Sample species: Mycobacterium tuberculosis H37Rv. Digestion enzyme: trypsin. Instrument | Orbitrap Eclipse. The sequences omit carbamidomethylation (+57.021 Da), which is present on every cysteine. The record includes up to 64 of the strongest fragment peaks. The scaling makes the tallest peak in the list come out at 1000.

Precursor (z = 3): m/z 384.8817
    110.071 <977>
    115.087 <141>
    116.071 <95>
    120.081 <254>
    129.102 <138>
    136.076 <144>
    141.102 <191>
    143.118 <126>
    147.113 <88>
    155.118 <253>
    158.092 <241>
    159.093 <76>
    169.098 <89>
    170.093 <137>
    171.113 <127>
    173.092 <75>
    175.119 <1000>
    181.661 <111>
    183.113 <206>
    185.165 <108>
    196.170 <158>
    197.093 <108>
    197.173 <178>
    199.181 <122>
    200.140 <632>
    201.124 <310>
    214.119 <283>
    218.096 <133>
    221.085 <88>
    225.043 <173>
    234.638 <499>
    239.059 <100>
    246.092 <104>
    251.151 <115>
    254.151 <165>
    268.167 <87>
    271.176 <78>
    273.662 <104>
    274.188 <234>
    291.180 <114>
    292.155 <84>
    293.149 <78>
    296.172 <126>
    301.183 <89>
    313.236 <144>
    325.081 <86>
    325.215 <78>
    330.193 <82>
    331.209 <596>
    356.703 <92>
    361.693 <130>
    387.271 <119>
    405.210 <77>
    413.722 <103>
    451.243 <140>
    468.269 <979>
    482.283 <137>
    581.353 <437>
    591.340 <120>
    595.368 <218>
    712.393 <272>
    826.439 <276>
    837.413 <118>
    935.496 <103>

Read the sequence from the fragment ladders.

A precursor at m/z 384.8817 with charge 3+ means a neutral mass of 1151.623 Da.

y ladder as read from the C-terminus, with water plus a proton (19.018) as the base:
y1 175.119: +156.101 = R
y2 274.188: +99.069 = V
y3 331.209: +57.021 = G
y4 468.269: +137.060 = H
y5 581.353: +113.084 = L/I
y6 712.393: +131.040 = M
y7 826.439: +114.046 = N
Intact peptide (MH+) less the final y ion: 326.19 = a stretch of undetermined residues

Partial sequence: {326.19}NMLHGVR. L = Leu or Ile.

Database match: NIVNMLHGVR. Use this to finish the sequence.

- NIV: calculated 326.195, observed 326.19
Whole peptide: calculated 1151.623 Da, measured 1151.623.

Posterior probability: 0.98
Annotation: Imm-H = 110.071, y1-NH3 = 158.092, y1 = 175.119, a2 = 200.140, int(VN) = 214.119, int(NM-CO) = 218.096, y4^2 = 234.638, int(NM) = 246.092, int(LH) = 251.151, y2 = 274.188, y5^2 = 291.180, y3 = 331.209, y6^2 = 356.703, y7-NH3^2 = 405.210, y7^2 = 413.722, y4-NH3 = 451.243, y4 = 468.269, y5 = 581.353, y6 = 712.393, y7 = 826.439